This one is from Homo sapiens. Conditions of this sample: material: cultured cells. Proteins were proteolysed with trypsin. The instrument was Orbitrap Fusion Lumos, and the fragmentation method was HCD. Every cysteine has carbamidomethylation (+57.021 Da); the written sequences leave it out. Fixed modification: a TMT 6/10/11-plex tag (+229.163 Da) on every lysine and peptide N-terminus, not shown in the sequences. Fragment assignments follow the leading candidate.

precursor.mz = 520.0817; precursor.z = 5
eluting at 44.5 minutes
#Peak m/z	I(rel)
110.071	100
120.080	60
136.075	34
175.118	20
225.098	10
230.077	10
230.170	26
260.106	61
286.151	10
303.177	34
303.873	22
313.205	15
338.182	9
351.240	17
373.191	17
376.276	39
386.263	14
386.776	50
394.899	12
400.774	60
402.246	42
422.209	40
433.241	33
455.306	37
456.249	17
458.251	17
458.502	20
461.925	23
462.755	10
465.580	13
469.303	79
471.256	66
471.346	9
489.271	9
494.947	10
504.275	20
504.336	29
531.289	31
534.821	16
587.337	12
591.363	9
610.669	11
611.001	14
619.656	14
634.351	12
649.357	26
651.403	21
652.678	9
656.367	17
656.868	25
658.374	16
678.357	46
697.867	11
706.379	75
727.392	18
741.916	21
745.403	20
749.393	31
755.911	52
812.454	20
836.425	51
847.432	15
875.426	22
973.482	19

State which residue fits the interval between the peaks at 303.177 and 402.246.
The match is valine (V): gap 99.069, residue mass 99.068.

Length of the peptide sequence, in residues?
It contains 19 residues.

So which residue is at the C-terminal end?
R, that is, arginine.

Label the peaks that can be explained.
175.118 -> y1+ +R; 303.177 -> y3+ +GA; 402.246 -> y4+ +V; 531.289 -> y5+ +E; 678.357 -> y6+ +F; 749.393 -> y7+ +A; 836.425 -> y8+ +S; 973.482 -> y9+ +H; 351.240 -> b2++ +KN; 400.774 -> b3++ +V; 469.303 -> b4++ +H; 313.205 -> b4+++; 534.821 -> b5++ +M; 394.899 -> b6+++ +N; 649.357 -> b7++ +D; 433.241 -> b7+++; 706.379 -> b8++ +N; 471.256 -> b8+++; 755.911 -> b9++ +V; 504.275 -> b9+++; 812.454 -> b10++ +L; 286.151 -> y3-NH3+; 697.867 -> b8-NH3++; 225.098 -> int HS; 230.077 -> int ND; 338.182 -> int LHS; 110.071 -> immonium H; 120.080 -> immonium F; 230.170 -> cleaved tag

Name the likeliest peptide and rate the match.
KNVHMNDNVLHSAFEVGAR, probability 0.99
Looks chimeric with: QASAASYFQK, 3+, precursor 520.29. Ions: 376.276 -> y1+; 504.336 -> y2+; 587.337 -> b4+; 651.403 -> y3+; 658.374 -> b5+; 745.403 -> b6+